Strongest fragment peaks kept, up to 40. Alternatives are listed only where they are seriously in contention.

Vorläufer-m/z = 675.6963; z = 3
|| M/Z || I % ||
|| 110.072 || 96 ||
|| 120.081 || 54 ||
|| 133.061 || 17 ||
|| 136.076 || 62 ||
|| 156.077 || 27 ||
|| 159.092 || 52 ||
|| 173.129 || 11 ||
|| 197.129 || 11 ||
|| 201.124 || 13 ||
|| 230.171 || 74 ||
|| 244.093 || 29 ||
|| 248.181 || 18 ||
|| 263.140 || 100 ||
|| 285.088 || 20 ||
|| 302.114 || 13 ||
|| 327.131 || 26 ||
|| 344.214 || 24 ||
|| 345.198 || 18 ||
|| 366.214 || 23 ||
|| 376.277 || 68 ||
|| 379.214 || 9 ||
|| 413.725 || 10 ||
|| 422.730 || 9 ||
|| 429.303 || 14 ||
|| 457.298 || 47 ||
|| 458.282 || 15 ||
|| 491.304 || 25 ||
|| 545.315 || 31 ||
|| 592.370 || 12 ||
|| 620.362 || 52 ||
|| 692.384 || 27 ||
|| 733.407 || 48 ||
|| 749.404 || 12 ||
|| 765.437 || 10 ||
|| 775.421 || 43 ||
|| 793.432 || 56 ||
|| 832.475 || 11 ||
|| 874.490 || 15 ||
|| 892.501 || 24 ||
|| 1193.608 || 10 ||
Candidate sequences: {"(+229.16)-N(+0.98)ISFTVWDVGGQDK(+229.16)": "confident"}
Modified residues: a TMT 6/10/11-plex tag on the N-terminus, deamidation on N1 and a TMT 6/10/11-plex tag on K14 | Error: +2.5 ppm | Cleavages seen: 10 of 13
Marked peaks: Imm-F = 120.081, Imm-W = 159.092, internal IS-CO = 173.129, internal IS = 201.124, whole tag = 230.171, internal QD = 244.093, internal WD = 302.114, b1 = 345.198, y1 = 376.277, b2 = 458.282, y2 = 491.304, b3 = 545.315, b4 = 692.384, y5 = 733.407, a5 = 765.437, b5-H2O = 775.421, b5 = 793.432, y6 = 832.475, b6-H2O = 874.490, b6 = 892.501, b8 = 1193.608

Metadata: The sample analysed here came from Mus musculus. Experimental condition: strain: C57BL/6J; material: pancreatic islets.